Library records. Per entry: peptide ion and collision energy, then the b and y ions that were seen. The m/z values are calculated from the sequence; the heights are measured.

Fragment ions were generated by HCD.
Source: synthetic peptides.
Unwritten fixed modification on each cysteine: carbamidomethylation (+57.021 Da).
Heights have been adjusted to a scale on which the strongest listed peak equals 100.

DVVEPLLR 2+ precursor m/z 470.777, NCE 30
ion 175.119: 9 y1,
ion 215.103: 56 b2,
ion 249.674: 18 y4^2,
ion 288.203: 3 y2,
ion 314.171: 12 b3,
ion 401.287: 2 y3,
ion 443.214: 1 b4,
ion 498.340: 100 y4,
ion 627.382: 51 y5,
ion 726.451: 96 y6

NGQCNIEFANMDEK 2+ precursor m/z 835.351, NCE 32
ion 147.113: 18 y1,
ion 172.072: 18 b2,
ion 276.155: 24 y2,
ion 300.130: 54 b3,
ion 391.182: 32 y3,
ion 460.161: 15 b4,
ion 522.223: 32 y4,
ion 636.266: 48 y5,
ion 687.288: 9 b6,
ion 707.303: 53 y6,
ion 854.371: 68 y7,
ion 983.414: 100 y8,
ion 1096.498: 33 y9,
ion 1210.541: 39 y10,
ion 1370.572: 42 y11

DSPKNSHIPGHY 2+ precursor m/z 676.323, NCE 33
ion 182.081: 18 y1,
ion 203.066: 2 b2,
ion 319.140: 31 y2,
ion 376.162: 10 y3,
ion 440.220: 1 b8^2,
ion 462.720: 2 y8^2,
ion 473.214: 100 y4,
ion 517.257: 3 b10^2,
ion 526.767: 4 y9^2,
ion 575.294: 36 y10^2,
ion 585.786: 13 b11^2,
ion 586.298: 16 y5,
ion 618.810: 10 y11^2,
ion 723.357: 3 y6,
ion 766.348: 11 b7,
ion 810.389: 6 y7,
ion 879.432: 31 b8,
ion 924.432: 8 y8,
ion 1033.506: 4 b10

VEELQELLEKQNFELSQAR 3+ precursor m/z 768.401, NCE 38
ion 175.119: 52 y1,
ion 229.118: 100 b2,
ion 246.156: 5 y2,
ion 358.161: 46 b3,
ion 374.215: 13 y3,
ion 461.247: 39 y4,
ion 574.331: 42 y5,
ion 599.304: 4 b5,
ion 610.823: 13 y10^2,
ion 675.344: 4 y11^2,
ion 703.373: 39 y6,
ion 788.428: 6 y13^2,
ion 841.430: 4 b7,
ion 850.442: 36 y7,
ion 964.485: 56 y8,
ion 965.494: 27 b16^2,
ion 1092.543: 42 y9,
ion 1220.638: 33 y10,
ion 1349.681: 24 y11,
ion 1462.765: 13 y12

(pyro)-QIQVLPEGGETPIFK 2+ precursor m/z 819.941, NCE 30
ion 147.113: 2 y1,
ion 225.123: 4 b2,
ion 294.181: 5 y2,
ion 353.182: 100 b3,
ion 452.250: 63 b4,
ion 504.318: 16 y4,
ion 537.777: 10 y10^2,
ion 565.334: 5 b5,
ion 594.319: 3 y11^2,
ion 605.366: 4 y5,
ion 791.430: 2 y7,
ion 848.451: 8 y8,
ion 977.494: 3 y9,
ion 1074.547: 75 y10,
ion 1187.631: 7 y11,
ion 1286.699: 1 y12

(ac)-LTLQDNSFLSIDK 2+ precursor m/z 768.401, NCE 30
ion 147.113: 20 y1,
ion 257.150: 100 b2,
ion 262.140: 57 y2,
ion 370.234: 30 b3,
ion 375.224: 20 y3,
ion 462.256: 84 y4,
ion 498.292: 5 b4,
ion 575.340: 27 y5,
ion 583.788: 16 y10^2,
ion 613.319: 5 b5,
ion 640.330: 11 y11^2,
ion 690.854: 3 y12^2,
ion 722.408: 20 y6,
ion 727.362: 4 b6,
ion 809.440: 20 y7,
ion 814.394: 13 b7,
ion 923.483: 31 y8,
ion 1038.510: 97 y9,
ion 1166.569: 83 y10,
ion 1279.653: 16 y11

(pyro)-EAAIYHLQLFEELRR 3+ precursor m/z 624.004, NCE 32
ion 175.119: 12 y1,
ion 183.076: 1 b2,
ion 222.656: 6 y3^2,
ion 254.114: 2 b3,
ion 287.177: 4 y4^2,
ion 351.698: 1 y5^2,
ion 367.198: 15 b4,
ion 425.233: 2 y6^2,
ion 444.304: 2 y3,
ion 481.775: 4 y7^2,
ion 530.261: 2 b5,
ion 545.804: 16 y8^2,
ion 573.347: 2 y4,
ion 602.346: 45 y9^2,
ion 667.320: 6 b6,
ion 670.875: 73 y10^2,
ion 702.389: 2 y5,
ion 752.407: 100 y11^2,
ion 780.404: 3 b7,
ion 808.949: 10 y12^2,
ion 844.468: 4 y13^2,
ion 848.446: 2 b14^2,
ion 849.458: 2 y6,
ion 908.462: 4 b8,
ion 1021.547: 3 b9,
ion 1090.600: 2 y8

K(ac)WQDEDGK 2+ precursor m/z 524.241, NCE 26
ion 147.113: 12 y1,
ion 204.134: 42 y2,
ion 319.161: 15 y3,
ion 357.192: 62 b2,
ion 439.188: 2 y7^2,
ion 448.204: 15 y4,
ion 485.251: 18 b3,
ion 563.231: 42 y5,
ion 600.278: 11 b4,
ion 691.289: 100 y6,
ion 729.320: 5 b5,
ion 844.347: 14 b6,
ion 877.369: 52 y7,
ion 901.369: 3 b7

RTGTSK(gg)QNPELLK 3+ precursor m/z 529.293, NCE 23
ion 147.113: 25 y1,
ion 258.156: 1 b2,
ion 260.197: 15 y2,
ion 300.192: 7 y5^2,
ion 315.178: 1 b3,
ion 357.213: 2 y6^2,
ion 373.201: 18 b6^2,
ion 373.281: 9 y3,
ion 416.225: 15 b4,
ion 421.243: 9 y7^2,
ion 437.230: 47 b7^2,
ion 494.252: 66 b8^2,
ion 503.257: 19 b5,
ion 542.311: 15 y8^2,
ion 585.828: 6 y9^2,
ion 599.376: 100 y5,
ion 607.300: 15 b10^2,
ion 663.842: 30 b11^2,
ion 713.419: 62 y6,
ion 720.384: 42 b12^2,
ion 745.395: 15 b6,
ion 841.478: 36 y7,
ion 873.454: 3 b7,
ion 987.497: 3 b8

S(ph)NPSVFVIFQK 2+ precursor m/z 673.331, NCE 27
ion 147.113: 19 y1,
ion 282.049: 7 b2,
ion 422.240: 17 y3,
ion 532.811: 100 y9^2,
ion 535.324: 18 y4,
ion 634.392: 15 y5,
ion 781.461: 60 y6,
ion 880.529: 25 y7,
ion 967.561: 40 y8,
ion 1064.614: 40 y9

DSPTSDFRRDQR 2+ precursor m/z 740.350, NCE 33
ion 175.119: 16 y1,
ion 303.178: 83 y2,
ion 401.167: 7 b4,
ion 418.204: 9 y3,
ion 439.241: 52 y6^2,
ion 496.755: 1 y7^2,
ion 531.752: 5 b9^2,
ion 540.271: 3 y8^2,
ion 574.306: 4 y4,
ion 589.265: 9 b10^2,
ion 639.321: 5 y10^2,
ion 682.837: 100 y11^2,
ion 906.395: 7 b8,
ion 1062.496: 7 b9,
ion 1079.534: 3 y8,
ion 1177.523: 11 b10,
ion 1305.582: 4 b11

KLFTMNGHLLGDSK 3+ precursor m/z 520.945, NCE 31
ion 147.113: 17 y1,
ion 234.145: 100 y2,
ion 242.186: 9 b2,
ion 349.172: 3 y3,
ion 385.214: 3 y7^2,
ion 389.255: 3 b3,
ion 406.193: 16 y4,
ion 413.725: 2 y8^2,
ion 465.237: 17 b8^2,
ion 470.746: 4 y9^2,
ion 490.302: 1 b4,
ion 519.277: 26 y5,
ion 536.266: 9 y10^2,
ion 586.790: 13 y11^2,
ion 621.343: 2 b5,
ion 632.361: 19 y6,
ion 660.324: 18 y12^2,
ion 664.345: 12 b12^2,
ion 707.861: 2 b13^2,
ion 716.866: 6 y13^2,
ion 769.420: 3 y7,
ion 792.407: 4 b7,
ion 826.442: 5 y8,
ion 929.466: 4 b8,
ion 940.485: 9 y9,
ion 1071.525: 4 y10,
ion 1172.573: 3 y11